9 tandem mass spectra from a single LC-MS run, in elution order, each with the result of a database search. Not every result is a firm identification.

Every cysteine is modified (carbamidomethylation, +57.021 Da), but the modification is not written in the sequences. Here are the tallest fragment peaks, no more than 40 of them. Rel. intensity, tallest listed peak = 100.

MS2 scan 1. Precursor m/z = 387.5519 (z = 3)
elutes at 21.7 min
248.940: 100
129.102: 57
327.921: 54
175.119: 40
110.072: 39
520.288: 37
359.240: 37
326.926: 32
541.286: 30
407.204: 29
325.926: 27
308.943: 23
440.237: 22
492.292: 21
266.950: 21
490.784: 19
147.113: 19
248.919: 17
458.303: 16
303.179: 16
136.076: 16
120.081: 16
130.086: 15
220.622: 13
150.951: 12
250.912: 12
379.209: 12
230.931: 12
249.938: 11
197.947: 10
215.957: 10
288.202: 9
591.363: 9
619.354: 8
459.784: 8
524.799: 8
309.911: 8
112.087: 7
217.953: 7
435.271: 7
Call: RSYLVTHQR at M+1 - 99%
Modified residues: none
Measured neutral mass: 1159.634 Da (M+1 peak)
Residues whose order the peaks leave open: R1-Y3
Annotation:
110.072 → immonium H
112.087 → immonium R-17
136.076 → immonium Y
175.119 → y1
220.622 → y3^2+
303.179 → y2
379.209 → a3
407.204 → b3
440.237 → y3
492.292 → a4
520.288 → b4
541.286 → y4
591.363 → a5
619.354 → b5

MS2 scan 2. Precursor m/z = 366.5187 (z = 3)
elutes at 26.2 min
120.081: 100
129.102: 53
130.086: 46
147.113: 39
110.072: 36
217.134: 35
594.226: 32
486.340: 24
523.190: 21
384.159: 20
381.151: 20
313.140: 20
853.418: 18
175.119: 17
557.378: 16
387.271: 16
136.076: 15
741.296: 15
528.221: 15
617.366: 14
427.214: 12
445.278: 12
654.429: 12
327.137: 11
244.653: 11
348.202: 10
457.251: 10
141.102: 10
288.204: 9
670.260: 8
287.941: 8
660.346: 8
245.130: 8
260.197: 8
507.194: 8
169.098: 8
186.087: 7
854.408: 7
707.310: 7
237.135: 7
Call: PFSN(-nh3)SHNALK - 65%
Measured neutral mass: 1096.534 Da
Annotation:
110.072 → immonium H
120.081 → immonium F
129.102 → y1-18
130.086 → y1-17
147.113 → y1
186.087 → int. NA
217.134 → a2
245.130 → b2
260.197 → y2
327.137 → b6^2+
384.159 → b7^2+
427.214 → y8^2+
445.278 → y4
853.418 → y8

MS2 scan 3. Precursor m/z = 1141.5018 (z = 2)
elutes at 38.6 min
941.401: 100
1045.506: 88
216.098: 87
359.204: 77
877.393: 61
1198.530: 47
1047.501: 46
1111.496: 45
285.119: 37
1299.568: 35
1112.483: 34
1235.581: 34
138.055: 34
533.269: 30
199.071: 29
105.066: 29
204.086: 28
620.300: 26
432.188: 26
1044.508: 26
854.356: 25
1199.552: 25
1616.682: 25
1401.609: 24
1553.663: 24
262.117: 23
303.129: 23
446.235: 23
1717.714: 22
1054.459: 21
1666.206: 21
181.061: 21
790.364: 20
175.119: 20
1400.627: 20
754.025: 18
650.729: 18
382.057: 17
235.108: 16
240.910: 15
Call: SQSFNTDTTTSGISSM(ox)SSSPSR at M+1 - 98%
Modified residues: oxidation on M16
Measured neutral mass: 2280.989 Da (M+1 peak)
Residues whose order the peaks leave open: S1-Q2, F4-T6, D7-T8, G12-I13, S15-M16, P20-S21
Annotation:
175.119 → y1
199.071 → b2-17
216.098 → b2
235.108 → int. SF
262.117 → int. FN
285.119 → b3-18
303.129 → b3
359.204 → y3
432.188 → b4-18
446.235 → y4
533.269 → y5
620.300 → y6
790.364 → y8-64
854.356 → y8
941.401 → y9
1047.501 → y11-64
1111.496 → y11
1198.530 → y12
1235.581 → y13-64
1299.568 → y13
1400.627 → y14
1616.682 → y16

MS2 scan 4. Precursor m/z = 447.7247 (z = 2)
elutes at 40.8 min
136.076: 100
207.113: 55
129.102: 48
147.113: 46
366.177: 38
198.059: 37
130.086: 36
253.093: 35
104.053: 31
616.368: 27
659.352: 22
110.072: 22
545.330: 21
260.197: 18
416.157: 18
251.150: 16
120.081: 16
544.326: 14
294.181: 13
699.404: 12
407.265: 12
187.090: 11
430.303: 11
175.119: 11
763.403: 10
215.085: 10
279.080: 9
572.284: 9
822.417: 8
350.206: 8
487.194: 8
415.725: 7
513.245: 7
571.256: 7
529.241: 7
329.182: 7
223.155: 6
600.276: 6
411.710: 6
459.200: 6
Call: MM(ox)AN(deam)GILK - 85%; alternatively M(ox)MAN(deam)GILK - 10%
Modified residues: oxidation on M2 and deamidation on N4
Measured neutral mass: 893.435 Da
Residues whose order the peaks leave open: G5-I6
Annotation, taking the likeliest candidate:
104.053 → immonium M
129.102 → y1-18
130.086 → y1-17
147.113 → y1
215.085 → b2-64
260.197 → y2
279.080 → b2
415.725 → parent-64^2+
430.303 → y4
545.330 → y5
571.256 → b6-64
616.368 → y6
699.404 → y7-64
763.403 → y7

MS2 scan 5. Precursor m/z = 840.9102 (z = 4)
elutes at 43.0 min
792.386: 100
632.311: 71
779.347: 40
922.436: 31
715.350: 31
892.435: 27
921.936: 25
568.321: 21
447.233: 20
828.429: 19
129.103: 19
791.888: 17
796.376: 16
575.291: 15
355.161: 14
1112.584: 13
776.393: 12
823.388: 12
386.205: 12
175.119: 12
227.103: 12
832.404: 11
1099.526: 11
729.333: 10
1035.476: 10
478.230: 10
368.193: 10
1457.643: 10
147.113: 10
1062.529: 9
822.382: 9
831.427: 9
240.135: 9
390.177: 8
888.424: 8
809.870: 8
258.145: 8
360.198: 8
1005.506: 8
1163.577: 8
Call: EKGAPPPGEPGLSHSGSEQPEQTGLLM(ox)GGASGGAR at M+1 - 85%
Modified residues: oxidation on M27
Measured neutral mass: 3359.612 Da (M+1 peak)
Residues whose order the peaks leave open: E1-K2, G3-A4, P5-Q19, P20-Q22, G29-A30, G32-A34
Annotation:
175.119 → y1
227.103 → int. EP
240.135 → b2-18
258.145 → b2
355.161 → int. EQP
360.198 → y4
368.193 → b4-18
386.205 → b4
390.177 → y9^2+
447.233 → y5
478.230 → int. PPPGE
575.291 → y7
632.311 → y8
715.350 → y9-64
779.347 → y9
828.429 → y10-64
892.435 → y10
921.936 → b19^2+
922.436 → y19-18^2+
1005.506 → y11
1062.529 → y12
1112.584 → b12-18
1163.577 → y13

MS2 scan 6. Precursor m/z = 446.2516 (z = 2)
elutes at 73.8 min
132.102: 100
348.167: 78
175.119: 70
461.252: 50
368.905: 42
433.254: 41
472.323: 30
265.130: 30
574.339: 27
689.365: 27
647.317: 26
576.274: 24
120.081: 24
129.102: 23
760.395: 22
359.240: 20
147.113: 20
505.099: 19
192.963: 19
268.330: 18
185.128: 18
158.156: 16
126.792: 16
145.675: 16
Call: ID(-h2o)HILDAL - 85%
Modified residues: dehydration on D2
Measured neutral mass: 890.489 Da
Residues whose order the peaks leave open: I1-H3
Annotation:
132.102 → y1
185.128 → y2-18
348.167 → b3
433.254 → a4
461.252 → b4
574.339 → b5
689.365 → b6
760.395 → b7

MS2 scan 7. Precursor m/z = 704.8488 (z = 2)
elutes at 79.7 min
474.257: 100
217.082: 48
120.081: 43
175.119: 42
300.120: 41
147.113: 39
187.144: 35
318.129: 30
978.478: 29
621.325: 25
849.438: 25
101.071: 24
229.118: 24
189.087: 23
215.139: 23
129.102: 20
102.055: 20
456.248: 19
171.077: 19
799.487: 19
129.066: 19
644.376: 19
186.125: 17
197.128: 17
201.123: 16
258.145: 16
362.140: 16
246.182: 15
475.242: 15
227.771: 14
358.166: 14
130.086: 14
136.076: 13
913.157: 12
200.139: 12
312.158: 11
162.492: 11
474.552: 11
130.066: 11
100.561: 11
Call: TDTLEDLFPTT(fo)K - 60%; alternatively TDTLEDLFPT(fo)TK - 30%
Measured neutral mass: 1407.683 Da
Annotation, taking the likeliest candidate:
102.055 → immonium E
120.081 → immonium F
129.102 → y1-18
130.086 → y1-17
147.113 → y1
187.144 → int. TL-28
189.087 → a2
197.128 → int. TL-18
201.123 → int. DL-28
215.139 → int. TL
217.082 → b2
229.118 → int. DL
258.145 → y2-18
300.120 → b3-18
318.129 → b3
456.248 → y4-18
474.257 → y4
621.325 → y5
849.438 → y7
978.478 → y8

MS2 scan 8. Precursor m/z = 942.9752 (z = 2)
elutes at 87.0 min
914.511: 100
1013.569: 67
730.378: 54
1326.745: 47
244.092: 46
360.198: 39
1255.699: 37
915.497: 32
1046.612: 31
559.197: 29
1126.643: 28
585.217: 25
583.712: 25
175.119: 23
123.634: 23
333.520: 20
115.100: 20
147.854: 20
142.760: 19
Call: NEEDAAELVALAQ(deam)AVNAR - 80%; alternatively NEEDAAELVALAQAVN(deam)AR - 10%
Measured neutral mass: 1883.936 Da
Annotation, taking the likeliest candidate:
175.119 → y1
244.092 → b2
360.198 → y3
559.197 → b5
730.378 → y7
914.511 → y9
1013.569 → y10
1126.643 → y11
1255.699 → y12
1326.745 → y13

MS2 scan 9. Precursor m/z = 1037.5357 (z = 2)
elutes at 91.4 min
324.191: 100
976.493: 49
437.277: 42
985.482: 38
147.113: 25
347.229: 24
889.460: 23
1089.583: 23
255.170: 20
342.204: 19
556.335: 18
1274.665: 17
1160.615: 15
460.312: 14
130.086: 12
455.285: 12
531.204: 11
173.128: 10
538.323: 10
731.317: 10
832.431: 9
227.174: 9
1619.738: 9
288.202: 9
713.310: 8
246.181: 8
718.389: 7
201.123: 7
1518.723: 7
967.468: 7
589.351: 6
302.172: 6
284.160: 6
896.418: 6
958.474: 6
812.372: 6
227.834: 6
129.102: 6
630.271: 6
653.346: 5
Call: (fo)-LISLTDENALSGNEELTVK - 85%
Modified residues: formylation on the N-terminus
Measured neutral mass: 2073.057 Da
Residues whose order the peaks leave open: L1-I2, D6-E7
Annotation:
129.102 → y1-18
130.086 → y1-17
147.113 → y1
173.128 → int. IS-28
201.123 → int. IS
227.174 → a2
246.181 → y2
255.170 → b2
284.160 → int. SLT-18
302.172 → int. SLT
324.191 → b3-18
342.204 → b3
347.229 → y3
437.277 → b4-18
455.285 → b4
460.312 → y4
538.323 → b5-18
556.335 → b5
589.351 → y5
653.346 → b6-18
718.389 → y6
832.431 → y7
889.460 → y8
958.474 → y9-18
967.468 → b9-18
976.493 → y9
985.482 → b9
1089.583 → y10
1160.615 → y11
1274.665 → y12
1518.723 → y14

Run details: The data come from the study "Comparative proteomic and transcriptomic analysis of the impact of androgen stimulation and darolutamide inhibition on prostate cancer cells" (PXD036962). Species sampled: Homo sapiens. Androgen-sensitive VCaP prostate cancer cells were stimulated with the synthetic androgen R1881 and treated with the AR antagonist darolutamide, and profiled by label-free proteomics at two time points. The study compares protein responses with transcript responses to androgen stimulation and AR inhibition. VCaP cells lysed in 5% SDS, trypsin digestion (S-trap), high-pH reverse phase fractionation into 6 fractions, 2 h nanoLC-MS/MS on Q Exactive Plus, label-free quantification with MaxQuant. Sample conditions: strain: VCaP; material: prostate cancer cell line. The proteins had been digested by trypsin. MS instrument: Q Exactive Plus | fragmentation: HCD.